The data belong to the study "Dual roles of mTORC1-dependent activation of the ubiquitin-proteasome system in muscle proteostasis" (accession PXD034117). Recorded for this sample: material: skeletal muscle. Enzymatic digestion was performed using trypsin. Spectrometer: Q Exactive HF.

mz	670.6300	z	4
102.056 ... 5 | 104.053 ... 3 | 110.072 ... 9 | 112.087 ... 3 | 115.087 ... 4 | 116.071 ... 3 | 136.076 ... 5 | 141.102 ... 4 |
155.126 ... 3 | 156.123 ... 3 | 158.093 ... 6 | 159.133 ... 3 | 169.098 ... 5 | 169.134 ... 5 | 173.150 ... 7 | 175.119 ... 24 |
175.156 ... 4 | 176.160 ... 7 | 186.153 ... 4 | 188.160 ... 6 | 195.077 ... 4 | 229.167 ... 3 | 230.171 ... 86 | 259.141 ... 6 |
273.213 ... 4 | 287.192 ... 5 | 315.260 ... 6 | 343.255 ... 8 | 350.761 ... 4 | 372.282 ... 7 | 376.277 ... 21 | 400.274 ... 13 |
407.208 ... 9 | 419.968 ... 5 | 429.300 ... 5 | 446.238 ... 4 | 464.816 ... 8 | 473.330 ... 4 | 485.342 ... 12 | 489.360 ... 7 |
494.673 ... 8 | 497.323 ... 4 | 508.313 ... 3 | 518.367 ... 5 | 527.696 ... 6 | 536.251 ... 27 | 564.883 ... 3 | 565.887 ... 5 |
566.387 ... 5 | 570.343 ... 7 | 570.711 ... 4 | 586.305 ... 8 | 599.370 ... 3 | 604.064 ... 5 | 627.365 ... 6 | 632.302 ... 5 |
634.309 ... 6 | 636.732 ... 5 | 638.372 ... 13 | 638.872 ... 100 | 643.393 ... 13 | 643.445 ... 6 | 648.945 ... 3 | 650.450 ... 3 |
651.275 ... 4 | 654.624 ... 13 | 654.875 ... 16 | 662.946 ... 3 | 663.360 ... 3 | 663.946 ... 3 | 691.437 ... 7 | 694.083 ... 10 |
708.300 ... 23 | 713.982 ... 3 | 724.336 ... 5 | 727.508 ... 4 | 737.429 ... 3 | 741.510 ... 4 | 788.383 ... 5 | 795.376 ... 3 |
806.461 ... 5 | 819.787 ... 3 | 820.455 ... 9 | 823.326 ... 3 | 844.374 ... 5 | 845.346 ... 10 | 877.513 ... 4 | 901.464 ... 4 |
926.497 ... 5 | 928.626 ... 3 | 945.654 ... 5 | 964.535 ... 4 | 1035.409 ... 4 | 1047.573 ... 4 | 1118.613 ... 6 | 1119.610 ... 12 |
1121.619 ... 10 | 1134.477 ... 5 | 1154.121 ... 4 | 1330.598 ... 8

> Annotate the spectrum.
175.12: y1+ +R, 407.21: y3+ +MT, 536.25: y4+ +E, 651.28: y5+ +D, 708.30: y6+ +G, 823.33: y7+ +D, 343.26: b1+ +(+229.16)-I, 350.76: b2++ +K(+229.16), 928.63: b4+ +VE, 464.82: b4++, 643.45: b5++ +K(+229.16), 429.30: b5+++, 741.51: b7++ +PV, 494.67: b7+++, 527.70: b8+++ +V, 570.71: b9+++ +E, 158.09: y1-NH3+, 259.14: y2-NH3+, 1035.41: y9-CH4SO+, 1134.48: y10-CH4SO+, 1330.60: y12-CH4SO+, 315.26: a1+, 654.62: parent-CH4SO++++, 102.06: imm. E, 104.05: imm. M, 112.09: imm. R-NH3, 230.17: tag ion, 654.88: parent-CH4SO++++ isotope

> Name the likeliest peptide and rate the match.
(+229.16)-IK(+229.16)VEK(+229.16)PVVEM(+15.99)DGDEMTR
Match confidence: 0.90

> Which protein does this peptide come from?
Isocitrate dehydrogenase [NADP], mitochondrial (Idh2, P54071), residues 44 to 60.